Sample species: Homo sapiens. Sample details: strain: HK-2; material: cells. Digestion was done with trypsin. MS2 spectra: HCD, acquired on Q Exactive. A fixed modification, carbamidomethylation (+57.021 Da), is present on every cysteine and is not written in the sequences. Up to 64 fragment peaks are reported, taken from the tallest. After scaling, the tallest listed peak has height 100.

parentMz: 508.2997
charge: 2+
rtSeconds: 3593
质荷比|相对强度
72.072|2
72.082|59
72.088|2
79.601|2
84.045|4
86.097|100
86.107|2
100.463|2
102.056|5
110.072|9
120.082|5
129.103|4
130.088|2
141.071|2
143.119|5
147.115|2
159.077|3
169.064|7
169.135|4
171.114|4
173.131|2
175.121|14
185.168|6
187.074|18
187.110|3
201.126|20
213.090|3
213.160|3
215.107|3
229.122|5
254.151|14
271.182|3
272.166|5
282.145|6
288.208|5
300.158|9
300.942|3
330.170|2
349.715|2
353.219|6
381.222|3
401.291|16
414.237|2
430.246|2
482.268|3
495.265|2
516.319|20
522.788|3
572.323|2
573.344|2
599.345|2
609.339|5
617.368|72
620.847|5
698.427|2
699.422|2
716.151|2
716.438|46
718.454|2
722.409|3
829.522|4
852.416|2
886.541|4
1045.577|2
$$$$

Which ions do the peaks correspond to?
175.12 (y1 +R) | 288.21 (y2 +I) | 401.29 (y3 +L) | 516.32 (y4 +D) | 617.37 (y5 +T) | 716.44 (y6 +V) | 829.52 (y7 +I) | 886.54 (y8 +G) | 187.07 (b2 +EG) | 300.16 (b3 +I) | 271.18 (y2-NH3) | 698.43 (y6-H2O) | 349.72 (y6-H2O++) | 169.06 (b2-H2O) | 282.15 (b3-H2O) | 381.22 (b4-H2O) | 482.27 (b5-H2O) | 102.06 (a1) | 159.08 (a2) | 272.17 (a3) | 143.12 (internal GI-CO) | 171.11 (internal GI) | 173.13 (internal VT-CO) | 185.17 (internal IV-CO) | 201.13 (internal VT) | 213.16 (internal IV) | 229.12 (internal DL) | 330.17 (internal TDL) | 72.08 (imm(V)) | 84.05 (imm(E-H2O)) | 86.10 (imm(L/I))

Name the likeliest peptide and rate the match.
EGIVTDLIR, probability 99%

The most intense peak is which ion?
Ion: imm(L/I). m/z: 86.097. Corresponds to the immonium ion of leucine or isoleucine.

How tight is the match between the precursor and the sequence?
The calculated m/z is 508.2928, so the error is +13.7 ppm.

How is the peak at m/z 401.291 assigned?
That peak, m/z 401.291, is y3: the last 3 residues (LIR), charge 1+.

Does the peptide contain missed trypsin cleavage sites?
No, none.